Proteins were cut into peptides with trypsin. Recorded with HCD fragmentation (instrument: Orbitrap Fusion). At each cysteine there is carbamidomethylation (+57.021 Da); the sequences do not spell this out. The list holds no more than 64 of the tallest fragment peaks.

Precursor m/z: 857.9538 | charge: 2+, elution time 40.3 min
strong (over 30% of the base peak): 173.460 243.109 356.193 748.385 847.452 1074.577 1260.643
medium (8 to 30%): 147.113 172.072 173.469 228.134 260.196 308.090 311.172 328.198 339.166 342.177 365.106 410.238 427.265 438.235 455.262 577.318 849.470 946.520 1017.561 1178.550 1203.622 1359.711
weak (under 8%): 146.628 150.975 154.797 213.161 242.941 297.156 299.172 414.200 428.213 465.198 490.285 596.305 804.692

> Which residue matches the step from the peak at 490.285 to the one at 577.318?
Between the peaks lies a gap of 87.033, matching serine (S), for which the residue mass is 87.032.

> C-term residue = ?
Lysine, written K.

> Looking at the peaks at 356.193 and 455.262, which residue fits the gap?
Observed difference: 99.069. Matching residue: valine (V). Residue mass: 99.068.

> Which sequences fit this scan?
GNAIVGEGAVVGNSTELK
Posterior probability: 0.99

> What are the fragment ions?
243.109 [b3]; 1260.643 [y13]; 1074.577 [y11]; 748.385 [y7]; 356.193 [b4]; 847.452 [y8]; 172.072 [b2]; 1359.711 [y14]; 946.520 [y9]; 339.166 [b4-NH3]; 328.198 [a4]; 438.235 [b5-NH3]; 577.318 [y5]; 1203.622 [y12]; 260.196 [y2]; 455.262 [b5]; 427.265 [a5]; 228.134 [internal GAV]; 1017.561 [y10]; 147.113 [y1]; 299.172 [internal NAI]; 490.285 [y4]; 213.161 [internal IV]

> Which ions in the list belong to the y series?
y1, y2, y4, y5, y7, y8, y9, y10, y11, y12, y13 and y14.